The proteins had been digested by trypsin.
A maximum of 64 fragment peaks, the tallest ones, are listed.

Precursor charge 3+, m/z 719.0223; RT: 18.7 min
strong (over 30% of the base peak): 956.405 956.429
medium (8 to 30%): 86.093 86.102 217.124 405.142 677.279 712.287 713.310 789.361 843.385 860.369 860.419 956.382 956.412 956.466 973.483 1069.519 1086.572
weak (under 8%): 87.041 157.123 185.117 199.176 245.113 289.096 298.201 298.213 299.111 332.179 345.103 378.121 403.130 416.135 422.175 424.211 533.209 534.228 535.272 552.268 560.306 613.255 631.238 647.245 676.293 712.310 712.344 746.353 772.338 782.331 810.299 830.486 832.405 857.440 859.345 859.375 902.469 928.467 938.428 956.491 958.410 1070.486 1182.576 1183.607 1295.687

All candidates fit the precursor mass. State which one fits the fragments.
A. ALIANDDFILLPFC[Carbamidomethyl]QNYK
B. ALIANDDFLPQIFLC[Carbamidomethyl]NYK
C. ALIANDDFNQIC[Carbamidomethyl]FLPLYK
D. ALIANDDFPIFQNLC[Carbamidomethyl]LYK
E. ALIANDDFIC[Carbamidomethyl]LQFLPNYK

A, sequence ALIANDDFILLPFC[Carbamidomethyl]QNYK.

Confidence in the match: 0.99
Identified fragments: y3 at 424.211, y4 at 552.268, y5 at 712.310, y6 at 859.375, y7 at 956.429, y8 at 1069.519, y9 at 1182.576, y10 at 1295.687, b3 at 298.213, b8 at 860.419, b9 at 973.483, b10 at 1086.572, b8-NH3 at 843.385, b9-NH3 at 956.466, internal NDD at 345.103